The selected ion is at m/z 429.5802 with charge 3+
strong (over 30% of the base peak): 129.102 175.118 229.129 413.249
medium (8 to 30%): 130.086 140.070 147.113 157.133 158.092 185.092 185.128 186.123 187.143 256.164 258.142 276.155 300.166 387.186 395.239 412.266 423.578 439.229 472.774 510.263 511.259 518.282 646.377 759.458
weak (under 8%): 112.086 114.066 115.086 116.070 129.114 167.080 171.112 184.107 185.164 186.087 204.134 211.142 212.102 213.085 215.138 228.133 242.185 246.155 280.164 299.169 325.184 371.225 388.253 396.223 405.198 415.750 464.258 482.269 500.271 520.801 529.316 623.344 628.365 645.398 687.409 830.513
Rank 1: QTLNAIKLEEK - 99%
Modified residues: none; Chemical formula: C56H99N15O19; Intensity explained: 34%; Source protein: Eukaryotic translation initiation factor 5B (EIF5B, O60841); Precursor neutral mass: 1285.719 Da
Peak labels:
  129.102 y1-H2O
  518.282 y4
  646.377 y5
  510.263 b5-H2O
  147.113 y1
  258.142 y2-H2O
  423.578 parent-H2O^3
  276.155 y2
  130.086 y1-NH3
  387.186 y3-H2O
  759.458 y6
  472.774 y8^2
  439.229 b4-H2O
  464.258 y8-NH3^2
  212.102 b2-H2O
  213.085 b2-NH3
  415.750 y7^2
  529.316 y9^2
  325.184 b3-H2O
  405.198 y3
  371.225 y6-H2O^2
  628.365 y5-H2O
  299.169 internal-LNA
  500.271 y4-H2O
  520.801 y9-NH3^2

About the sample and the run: The sample derives from Homo sapiens. Experimental condition: strain: A549; material: cell lysate immunoprecipitate; genotype: FGFR3 overexpression; extract: anti-FLAG immunoprecipitation. The proteins had been digested by trypsin. Fragmentation by HCD; spectra measured on Orbitrap Exploris 480.